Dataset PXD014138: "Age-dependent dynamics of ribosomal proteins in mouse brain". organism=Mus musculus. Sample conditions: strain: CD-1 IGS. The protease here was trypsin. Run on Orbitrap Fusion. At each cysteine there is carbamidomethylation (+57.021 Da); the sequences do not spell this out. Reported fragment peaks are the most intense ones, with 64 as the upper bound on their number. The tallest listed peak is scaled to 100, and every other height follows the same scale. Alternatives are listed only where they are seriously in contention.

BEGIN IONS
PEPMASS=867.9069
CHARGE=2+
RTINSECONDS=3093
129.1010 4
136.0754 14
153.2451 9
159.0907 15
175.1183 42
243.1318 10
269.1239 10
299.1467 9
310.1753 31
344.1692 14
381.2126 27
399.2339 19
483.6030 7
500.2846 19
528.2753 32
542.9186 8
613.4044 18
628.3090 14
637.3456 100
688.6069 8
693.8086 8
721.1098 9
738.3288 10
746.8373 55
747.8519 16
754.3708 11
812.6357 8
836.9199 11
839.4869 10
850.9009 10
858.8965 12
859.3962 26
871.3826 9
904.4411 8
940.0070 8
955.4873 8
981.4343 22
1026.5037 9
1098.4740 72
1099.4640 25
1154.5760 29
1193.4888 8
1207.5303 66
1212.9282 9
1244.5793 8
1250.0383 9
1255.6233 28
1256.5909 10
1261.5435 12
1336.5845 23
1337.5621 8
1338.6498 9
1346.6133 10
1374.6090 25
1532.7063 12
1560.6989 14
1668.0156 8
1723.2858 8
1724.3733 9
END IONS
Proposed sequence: IEREPEDNDYLWR [99%]
Chemical formula: C76H111N21O26; Share of listed intensity explained: 60%; Bond coverage: 8 of 12; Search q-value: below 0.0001; Protein: Anion exchange protein (Slc4a4, E9Q8N8); Protein's organism: Mus musculus; Order taken from the database: I1-E2, P5-E6, D7-D9
Peaks accounted for: 175.1183 [y1], 637.3456 [y4], 981.4343 [y7], 1207.5303 [y9], 1336.5845 [y10], 746.8373 [y11^2], 243.1318 [b2], 399.2339 [b3], 528.2753 [b4], 754.3708 [b6], 1098.4740 [b9], 1261.5435 [b10], 1374.6090 [b11], 1560.6989 [b12], 344.1692 [y2-NH3], 738.3288 [y11-NH3^2], 500.2846 [a4], 1346.6133 [a11], 1532.7063 [a12], 858.8965 [prec-H2O^2], 859.3962 [prec-NH3^2], 136.0754 [immonium Y], 159.0907 [immonium W]